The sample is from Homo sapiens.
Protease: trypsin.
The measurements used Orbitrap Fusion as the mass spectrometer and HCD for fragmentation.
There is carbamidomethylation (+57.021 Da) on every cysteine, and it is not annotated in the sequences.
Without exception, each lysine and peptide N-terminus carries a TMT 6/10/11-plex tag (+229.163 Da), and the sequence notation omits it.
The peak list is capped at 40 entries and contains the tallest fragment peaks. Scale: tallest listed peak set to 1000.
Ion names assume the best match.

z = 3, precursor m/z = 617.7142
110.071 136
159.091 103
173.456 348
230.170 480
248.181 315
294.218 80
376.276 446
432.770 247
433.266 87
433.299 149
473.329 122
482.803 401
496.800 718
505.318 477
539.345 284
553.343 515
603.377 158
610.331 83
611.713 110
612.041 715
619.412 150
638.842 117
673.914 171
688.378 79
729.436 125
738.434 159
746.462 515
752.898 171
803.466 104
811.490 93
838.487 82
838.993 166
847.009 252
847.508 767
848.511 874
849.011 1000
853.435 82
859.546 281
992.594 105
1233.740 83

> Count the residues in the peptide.
It contains 9 residues.

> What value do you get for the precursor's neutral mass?
That works out to 1850.121 Da: (m/z − 1.00728) × 3.

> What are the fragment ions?
| m/z | ion |
|---|---|
| 230.170 | tag ion |
| 294.218 | b1²⁺ |
| 376.276 | y1 |
| 432.770 | b3²⁺ |
| 496.800 | b4²⁺ |
| 505.318 | y2 |
| 553.343 | b5²⁺ |
| 611.713 | parent-H2O³⁺ |
| 612.041 | parent-NH3³⁺ |
| 673.914 | b7²⁺ |
| 729.436 | y4-NH3 |
| 738.434 | b8²⁺ |
| 746.462 | y4 |
| 847.508 | b3-NH3 |
| 859.546 | y5 |
| 992.594 | b4 |
| 1233.740 | b6 |

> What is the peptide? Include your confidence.
KYNQLQLEK
How sure: secure, 99%

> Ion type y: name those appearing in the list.
y1, y2, y4 and y5.